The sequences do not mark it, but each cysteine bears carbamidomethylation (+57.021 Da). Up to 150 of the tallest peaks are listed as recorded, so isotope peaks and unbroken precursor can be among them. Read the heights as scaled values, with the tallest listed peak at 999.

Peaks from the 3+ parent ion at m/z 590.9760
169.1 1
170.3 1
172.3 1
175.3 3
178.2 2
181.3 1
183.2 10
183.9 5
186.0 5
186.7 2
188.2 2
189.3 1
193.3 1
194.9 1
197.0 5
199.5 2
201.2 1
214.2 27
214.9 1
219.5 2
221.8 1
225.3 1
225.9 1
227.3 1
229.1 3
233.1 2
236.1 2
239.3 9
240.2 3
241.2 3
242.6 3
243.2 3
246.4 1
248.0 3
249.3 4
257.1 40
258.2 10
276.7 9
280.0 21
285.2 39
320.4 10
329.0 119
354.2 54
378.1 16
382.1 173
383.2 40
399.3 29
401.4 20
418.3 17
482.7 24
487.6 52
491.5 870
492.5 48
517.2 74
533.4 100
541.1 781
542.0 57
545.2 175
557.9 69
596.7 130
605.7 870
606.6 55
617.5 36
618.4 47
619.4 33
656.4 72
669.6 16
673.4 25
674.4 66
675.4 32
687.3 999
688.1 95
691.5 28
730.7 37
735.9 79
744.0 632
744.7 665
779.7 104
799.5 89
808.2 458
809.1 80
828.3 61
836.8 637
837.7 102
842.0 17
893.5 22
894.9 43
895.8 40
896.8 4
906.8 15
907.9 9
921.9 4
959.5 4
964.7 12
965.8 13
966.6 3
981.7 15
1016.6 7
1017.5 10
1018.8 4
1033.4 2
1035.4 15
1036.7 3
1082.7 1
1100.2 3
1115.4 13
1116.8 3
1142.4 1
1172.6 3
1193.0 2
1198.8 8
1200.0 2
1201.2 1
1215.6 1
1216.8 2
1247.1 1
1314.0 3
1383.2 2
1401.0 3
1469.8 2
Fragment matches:
401.4,y3 +PER
656.4,y5 +VR
329.0,y5 2+
491.5,y8 2+ +PVE
541.1,y9 2+ +V
605.7,y10 2+ +Q[+0.9840]
687.3,y11 2+ +Y
744.0,y12 2+ +N
779.7,y13 2+ +A
808.2,y14 2+ +G
836.8,y15 2+ +G
214.2,b3 +VGG
285.2,b4 +A
399.3,b5 +N
691.5,b7 +YQ[+0.9840]
382.1,b5-NH3
545.2,b6-NH3
673.4,b7-H2O
674.4,b7-NH3
257.1,a4
533.4,y14-H2O 3+ or y14-NH3 3+
596.7,y10-H2O 2+ or y10-NH3 2+
675.4,b7-NH3 isotope
Rank 1: VGGANYQ[+0.9840]VPVEVRPER
Confidence: 98%
Calculated mass: 1769.9060 Da
Precursor error: +0.1 ppm
Matched intensity: 74%
Species: Bacillus subtilis
Order not fixed by the main ion series: P9-E11, V12-R13, P14-R16

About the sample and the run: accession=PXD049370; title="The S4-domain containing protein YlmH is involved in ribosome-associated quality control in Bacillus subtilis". Species: Bacillus subtilis subsp. subtilis str. 168. Experimental condition: strain: 168; material: cells; medium: LB; extract: anti-FLAG affinity pull-down, in-gel tryptic digest. The protease used was trypsin. These spectra were measured on Q Exactive Plus. Fragments were measured at unit resolution, so match them within 0.5 m/z.